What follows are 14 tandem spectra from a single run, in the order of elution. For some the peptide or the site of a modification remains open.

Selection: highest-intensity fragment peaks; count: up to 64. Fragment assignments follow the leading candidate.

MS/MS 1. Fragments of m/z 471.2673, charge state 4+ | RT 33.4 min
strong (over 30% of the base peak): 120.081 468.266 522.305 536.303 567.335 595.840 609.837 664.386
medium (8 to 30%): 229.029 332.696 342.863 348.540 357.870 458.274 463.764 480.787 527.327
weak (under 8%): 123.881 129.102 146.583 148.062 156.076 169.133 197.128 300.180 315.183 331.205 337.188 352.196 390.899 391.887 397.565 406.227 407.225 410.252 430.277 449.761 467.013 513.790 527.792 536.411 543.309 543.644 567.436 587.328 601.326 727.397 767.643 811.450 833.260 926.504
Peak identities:
- b10(2+), 536.303
- y6, 664.386
- F immonium, 120.081
- b11(2+), 609.837
- y4, 468.266
- y5, 567.335
- y6(2+), 332.696
- b10(3+), 357.870
- b9-NH3(2+), 463.764
- b11-NH3(2+), 601.326
- y1, 156.076
- b15(3+) isotope, 543.644
- PV-CO internal, 169.133
- b15(3+), 543.309
- b10-NH3(2+), 527.792
- b9(3+), 315.183
- PVGR internal, 410.252
- b9-NH3, 926.504
- y7, 811.450
- PV internal, 197.128
- y7(2+), 406.227
- b14-H2O(2+), 727.397
- prec-NH3(4+), 467.013
Peptide: KSRSSRAGLQFPVGRVH (90%)
Calculated mass: 1881.0445 Da | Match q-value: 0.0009 | Observed mass: 1881.040 Da

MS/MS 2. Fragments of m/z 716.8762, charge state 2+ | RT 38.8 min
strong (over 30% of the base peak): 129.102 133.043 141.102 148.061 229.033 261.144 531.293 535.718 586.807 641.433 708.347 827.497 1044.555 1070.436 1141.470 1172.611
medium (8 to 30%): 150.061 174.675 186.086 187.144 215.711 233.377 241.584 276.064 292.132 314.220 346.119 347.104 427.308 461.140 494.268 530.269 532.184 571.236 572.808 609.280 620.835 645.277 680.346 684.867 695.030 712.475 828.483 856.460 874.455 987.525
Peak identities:
- b10(2+), 586.807
- b7, 827.497
- b10, 1172.611
- y2, 261.144
- C(cam) immonium, 133.043
- b5, 641.433
- y1, 148.061
- b9, 1044.555
- b6, 712.475
- b8(2+), 494.268
- b3, 427.308
- b8, 987.525
- C[+57.0215]GQ internal, 346.119
- ADC[+57.0215] internal, 347.104
- b2, 314.220
Peptide: KK[+57.0215]ITIADC[+57.0215]GQLE (55%); or [+57.0215]-KKITIADC[+57.0215]GQLE (15%)
Same sequence; the site is what is uncertain.
Observed mass: 1431.738 Da

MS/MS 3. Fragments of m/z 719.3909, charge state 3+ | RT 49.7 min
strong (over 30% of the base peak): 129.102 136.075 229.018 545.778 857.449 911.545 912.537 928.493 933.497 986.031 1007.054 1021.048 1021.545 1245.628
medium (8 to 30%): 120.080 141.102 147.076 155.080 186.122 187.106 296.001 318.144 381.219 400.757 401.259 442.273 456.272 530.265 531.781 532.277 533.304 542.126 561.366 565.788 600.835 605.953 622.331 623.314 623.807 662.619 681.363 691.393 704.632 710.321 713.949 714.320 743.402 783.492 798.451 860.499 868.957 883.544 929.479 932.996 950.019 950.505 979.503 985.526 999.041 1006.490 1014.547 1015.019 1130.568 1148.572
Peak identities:
- b18(2+) isotope, 1021.545
- y12, 1245.628
- b7, 911.545
- y9, 928.493
- b18(2+), 1021.048
- Y immonium, 136.075
- y18(2+), 986.031
- y8, 857.449
- b7(2+), 456.272
- b17(2+), 985.526
- y11, 1148.572
- a7, 883.544
- y11-H2O, 1130.568
- b6, 783.492
- y11-H2O(2+), 565.788
- b16(2+), 950.019
- y12(2+), 623.314
- PGY internal, 318.144
- y2, 187.106
- y7, 743.402
- b1, 186.122
- b9(2+), 533.304
Peptide: [+57.0215]-KVRIQTQPGYANTLRDAAP (35%); or K[+57.0215]VRIQTQPGYANTLRDAAP (35%)
Same sequence; the site is what is uncertain.
Observed mass: 2155.151 Da

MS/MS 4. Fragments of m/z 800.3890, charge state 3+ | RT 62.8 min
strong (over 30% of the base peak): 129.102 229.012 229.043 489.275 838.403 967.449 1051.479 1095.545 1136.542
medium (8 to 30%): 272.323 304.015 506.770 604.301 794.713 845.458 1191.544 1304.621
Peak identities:
- y9, 967.449
- y10, 1095.545
- y8, 838.403
- y5, 489.275
- b12, 1304.621
- prec-NH3(3+), 794.713
- b11, 1191.544
- y6, 604.301
Peptide: KGLSEDTTEETLKESFDGSVRA (90%)
Calculated mass: 2398.1500 Da | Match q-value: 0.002 | Observed mass: 2398.145 Da

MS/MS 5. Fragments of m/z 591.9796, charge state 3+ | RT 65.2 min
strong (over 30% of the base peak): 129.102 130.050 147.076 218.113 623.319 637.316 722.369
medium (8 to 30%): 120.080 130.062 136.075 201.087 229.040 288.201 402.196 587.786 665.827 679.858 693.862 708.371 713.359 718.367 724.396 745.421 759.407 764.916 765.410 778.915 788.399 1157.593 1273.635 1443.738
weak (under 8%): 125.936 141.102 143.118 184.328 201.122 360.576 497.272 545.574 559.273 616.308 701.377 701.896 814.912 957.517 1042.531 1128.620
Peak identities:
- y1, 147.076
- b15(2+), 722.369
- y2, 218.113
- y1-NH3, 130.050
- b13(2+), 637.316
- y2-NH3, 201.087
- b16(2+), 778.915
- b12(2+), 587.786
- b14(2+), 693.862
- b15, 1443.738
- b4, 402.196
- b13, 1273.635
- b15-H2O(2+), 713.359
- b11(2+), 559.273
- b10, 957.517
- y17-NH3(2+), 814.912
Peptide: KTGN[+0.9840]AGSRLAC[+57.0215]GVIGIAQ (95%)
Calculated mass: 1772.9203 Da | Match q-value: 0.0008 | Observed mass: 1772.917 Da

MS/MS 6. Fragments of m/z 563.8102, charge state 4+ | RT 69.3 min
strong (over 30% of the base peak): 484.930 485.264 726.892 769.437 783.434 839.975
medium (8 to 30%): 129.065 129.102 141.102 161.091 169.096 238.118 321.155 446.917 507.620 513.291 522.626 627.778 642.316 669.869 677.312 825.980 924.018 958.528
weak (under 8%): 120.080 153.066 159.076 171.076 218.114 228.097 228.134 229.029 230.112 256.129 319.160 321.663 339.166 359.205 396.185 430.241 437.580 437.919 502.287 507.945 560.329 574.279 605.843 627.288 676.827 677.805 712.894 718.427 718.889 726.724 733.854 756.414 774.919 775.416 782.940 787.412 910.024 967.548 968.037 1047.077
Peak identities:
- b13(2+), 726.892
- b15(2+), 839.975
- b14(2+), 783.434
- b8(2+), 485.264
- b13(3+), 484.930
- b12(2+), 669.869
- b2-NH3, 169.096
- b14(3+), 522.626
- y2, 161.091
- b17(2+), 924.018
- b3-H2O(2+), 141.102
- b12(3+), 446.917
- GA internal, 129.065
- PAS-H2O internal, 238.118
- b18-H2O(2+), 958.528
- PAS internal, 256.129
- AS internal, 159.076
- b14-NH3(2+) isotope, 775.416
- y7, 574.279
- b18(2+), 967.548
- b6, 756.414
- b11(2+), 605.843
- b14-NH3(2+), 774.919
- y4, 319.160
- TGA internal, 230.112
- y3, 218.114
- NI internal, 228.134
Peptide: GKLWRDGRGALQNIIPASTGAA (70%); or KLWRD[+57.0215]GRGALQNIIPASTGAA (10%)
Different peptides fit this precursor.
Observed mass: 2251.212 Da

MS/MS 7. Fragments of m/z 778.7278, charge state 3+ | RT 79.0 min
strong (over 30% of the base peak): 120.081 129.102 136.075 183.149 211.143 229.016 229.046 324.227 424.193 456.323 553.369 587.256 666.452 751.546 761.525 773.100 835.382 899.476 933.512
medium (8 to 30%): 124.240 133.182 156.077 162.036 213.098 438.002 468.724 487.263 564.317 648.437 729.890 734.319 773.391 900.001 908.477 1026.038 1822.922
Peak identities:
- b2(2+), 129.102
- PLI internal, 324.227
- y3, 424.193
- F immonium, 120.081
- y4, 587.256
- Y immonium, 136.075
- y5, 734.319
- y1, 213.098
Peptide: KKLGTEEFPLIDQTFYPNH[+57.0215] (40%)
Observed mass: 2333.162 Da

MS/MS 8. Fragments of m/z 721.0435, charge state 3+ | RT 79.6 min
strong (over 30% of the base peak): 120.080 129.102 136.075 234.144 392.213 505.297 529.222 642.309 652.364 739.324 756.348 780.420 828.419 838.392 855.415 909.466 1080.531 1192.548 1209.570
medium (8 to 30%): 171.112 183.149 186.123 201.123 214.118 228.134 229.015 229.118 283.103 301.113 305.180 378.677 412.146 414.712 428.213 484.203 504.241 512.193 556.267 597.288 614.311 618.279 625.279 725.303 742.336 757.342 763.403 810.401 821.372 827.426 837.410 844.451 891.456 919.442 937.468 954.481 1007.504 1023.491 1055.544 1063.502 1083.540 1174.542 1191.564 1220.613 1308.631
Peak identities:
- y8, 828.419
- Y immonium, 136.075
- F immonium, 120.080
- b8, 844.451
- b9, 1007.504
- b11, 1220.613
- b8-NH3, 827.426
- y6, 618.279
- y8(2+), 414.712
- y5, 504.241
- y10, 1055.544
Peptide: KAFLASPEYVNLPINGN[+0.9840]GKQ (55%); or KAFLASPEYVNLPINGNGKQ[+0.9840] (15%); or KAFLASPEYVNLPIN[+0.9840]GNGKQ (15%)
Same sequence; the site is what is uncertain.
Observed mass: 2160.109 Da

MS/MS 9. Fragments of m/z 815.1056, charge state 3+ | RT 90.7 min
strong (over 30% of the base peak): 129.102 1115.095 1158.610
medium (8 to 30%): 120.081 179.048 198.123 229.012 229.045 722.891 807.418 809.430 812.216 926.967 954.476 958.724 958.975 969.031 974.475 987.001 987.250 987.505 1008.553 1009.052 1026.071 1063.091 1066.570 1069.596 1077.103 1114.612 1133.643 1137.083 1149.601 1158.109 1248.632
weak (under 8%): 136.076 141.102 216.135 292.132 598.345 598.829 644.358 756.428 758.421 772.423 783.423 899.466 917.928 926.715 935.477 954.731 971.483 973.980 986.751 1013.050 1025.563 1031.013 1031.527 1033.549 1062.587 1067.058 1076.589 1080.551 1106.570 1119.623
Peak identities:
- y20(2+), 1114.612
- y1, 179.048
- y18(2+) isotope, 1009.052
- y18(2+), 1008.553
- F immonium, 120.081
- y11, 1248.632
- prec-NH3(3+), 809.430
- y21(2+), 1158.109
- y21-NH3(2+), 1149.601
- b2-H2O, 198.123
- b2, 216.135
- b20(2+), 1076.589
- y2, 292.132
- b11(2+), 598.345
- y8, 1033.549
Peptide: KSPN[+0.9840]GTIRNILGGTVFREPIIC[+57.0215] (75%); or KSPNGTIRN[+0.9840]ILGGTVFREPIIC[+57.0215] (10%)
Same sequence; the site is what is uncertain.
Observed mass: 2442.295 Da

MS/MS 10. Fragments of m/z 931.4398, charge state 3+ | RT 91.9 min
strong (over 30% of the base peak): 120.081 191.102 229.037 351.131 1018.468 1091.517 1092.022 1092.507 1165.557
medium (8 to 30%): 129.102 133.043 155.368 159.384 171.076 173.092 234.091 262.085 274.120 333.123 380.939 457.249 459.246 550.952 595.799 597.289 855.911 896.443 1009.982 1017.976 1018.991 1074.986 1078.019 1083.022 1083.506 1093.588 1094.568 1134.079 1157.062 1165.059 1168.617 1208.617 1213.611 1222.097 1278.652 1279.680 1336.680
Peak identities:
- F immonium, 120.081
- b22(2+) isotope, 1092.022
- b23(2+) isotope, 1165.557
- y3, 351.131
- y2, 191.102
- b22(2+), 1091.517
- C(cam) immonium, 133.043
- b23(2+), 1165.059
- b22-NH3(2+), 1083.022
- b21(2+), 1017.976
- b13, 1278.652
- b11, 1093.588
- y2-H2O, 173.092
- y3-H2O, 333.123
- b12-NH3(2+), 595.799
Peptide: KHTGPGILSMANAGPNTN[+0.9840]GSQFFIC[+57.0215]TA (45%); or KHTGPGILSMAN[+0.9840]AGPNTNGSQFFIC[+57.0215]TA (25%); or KHTGPGILSMANAGPN[+0.9840]TNGSQFFIC[+57.0215]TA (5%)
Same sequence; the site is what is uncertain.
Observed mass: 2791.298 Da

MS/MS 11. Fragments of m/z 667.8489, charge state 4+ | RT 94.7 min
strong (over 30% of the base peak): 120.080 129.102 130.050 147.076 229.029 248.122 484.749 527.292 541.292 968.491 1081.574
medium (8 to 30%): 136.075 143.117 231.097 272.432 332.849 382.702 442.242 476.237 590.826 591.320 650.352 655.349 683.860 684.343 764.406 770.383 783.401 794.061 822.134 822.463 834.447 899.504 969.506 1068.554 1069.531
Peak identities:
- y1, 147.076
- y1-NH3, 130.050
- b8(2+), 484.749
- b9(2+), 541.292
- y2, 248.122
- b8, 968.491
- F immonium, 120.080
- b9, 1081.574
- b12(2+), 683.860
- b6, 764.406
- b8-NH3(2+), 476.237
- b10(2+), 590.826
- b6(2+), 382.702
- b11(2+), 655.349
- b19(2+), 1068.554
- y2-NH3, 231.097
- b5, 650.352
Peptide: [+57.0215]-KVIHDNFGIVEGLM[+15.9949]TTVHAITATQ (30%); or KVIH[+57.0215]DNFGIVEGLM[+15.9949]TTVHAITATQ (5%)
Same sequence; the site is what is uncertain.
Observed mass: 2667.366 Da

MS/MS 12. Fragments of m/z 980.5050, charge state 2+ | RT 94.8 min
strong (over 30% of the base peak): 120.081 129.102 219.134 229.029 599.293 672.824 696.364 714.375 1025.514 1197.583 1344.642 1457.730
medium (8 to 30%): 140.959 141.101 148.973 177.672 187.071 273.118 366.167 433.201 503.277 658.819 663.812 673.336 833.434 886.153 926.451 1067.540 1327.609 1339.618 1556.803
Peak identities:
- b6, 714.375
- b12, 1344.642
- F immonium, 120.081
- b13, 1457.730
- b12(2+), 672.824
- y2, 219.134
- b11, 1197.583
- b11(2+), 599.293
- b6-H2O, 696.364
- b9, 1025.514
- b8, 926.451
- GGAS internal, 273.118
- b12-NH3, 1327.609
- b14, 1556.803
- y6, 503.277
- b12-H2O(2+), 663.812
Peptide: KE[+57.0215]LASQPDVDGFLVGGASL (35%)
Observed mass: 1958.995 Da

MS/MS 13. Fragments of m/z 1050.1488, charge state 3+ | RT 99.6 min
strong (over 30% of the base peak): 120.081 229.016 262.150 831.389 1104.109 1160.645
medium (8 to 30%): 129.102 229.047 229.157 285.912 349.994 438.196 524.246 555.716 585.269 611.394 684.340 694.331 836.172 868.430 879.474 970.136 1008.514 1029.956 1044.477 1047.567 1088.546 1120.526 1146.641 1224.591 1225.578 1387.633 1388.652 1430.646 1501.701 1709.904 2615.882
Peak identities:
- y2, 262.150
- F immonium, 120.081
- y12, 1387.633
- y11, 1224.591
- y8, 879.474
- y12(2+), 694.331
- y10-NH3, 1120.526
- y9, 1008.514
- y4, 524.246
Peptide: KC[+57.0215]NENYTTDFIFNLYSEEGKGIFDSR with an M+1 precursor (55%)
Observed mass: 3147.425 Da (M+1 peak)

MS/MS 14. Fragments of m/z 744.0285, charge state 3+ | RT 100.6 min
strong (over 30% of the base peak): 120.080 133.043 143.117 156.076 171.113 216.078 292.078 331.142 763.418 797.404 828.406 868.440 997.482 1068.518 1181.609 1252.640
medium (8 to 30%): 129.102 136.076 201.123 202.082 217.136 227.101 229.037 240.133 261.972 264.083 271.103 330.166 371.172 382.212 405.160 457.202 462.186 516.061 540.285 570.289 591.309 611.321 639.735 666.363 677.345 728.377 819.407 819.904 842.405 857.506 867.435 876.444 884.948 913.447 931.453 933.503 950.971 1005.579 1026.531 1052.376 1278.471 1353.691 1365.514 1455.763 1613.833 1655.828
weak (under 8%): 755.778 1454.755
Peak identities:
- y9, 1068.518
- C(cam) immonium, 133.043
- b3, 331.142
- a2, 143.117
- y8, 997.482
- y10, 1181.609
- y1, 156.076
- C[+57.0215]M internal, 292.078
- y6, 797.404
- y7, 868.440
- y11, 1252.640
- y15(2+), 828.406
- b2, 171.113
- y5, 611.321
- C[+57.0215]M-CO internal, 264.083
- y12, 1353.691
- y16(2+), 884.948
- C[+57.0215]ML internal, 405.160
- y15-NH3(2+), 819.904
- b4, 462.186
- y12(2+), 677.345
- y2, 271.103
- y15, 1655.828
- SN internal, 202.082
- y4, 540.285
- LS internal, 201.123
- y10(2+), 591.309
- y16-NH3(2+), 876.444
- y15-H2O(2+), 819.407
Peptide: AVC[+57.0215]MLSNTTAIAEAWARLDH (99%)
Calculated mass: 2229.0671 Da | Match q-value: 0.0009 | Observed mass: 2229.064 Da

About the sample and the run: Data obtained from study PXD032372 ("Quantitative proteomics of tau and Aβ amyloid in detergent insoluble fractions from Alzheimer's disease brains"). Taxon: Homo sapiens. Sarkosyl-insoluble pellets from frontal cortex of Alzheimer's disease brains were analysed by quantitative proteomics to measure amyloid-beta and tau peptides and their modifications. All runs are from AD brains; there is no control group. Recorded for this sample: material: frontal cortex; clinical group: Alzheimer's disease. Digested with Lys-N. Instrument used: Orbitrap Eclipse. Fragmentation used: HCD.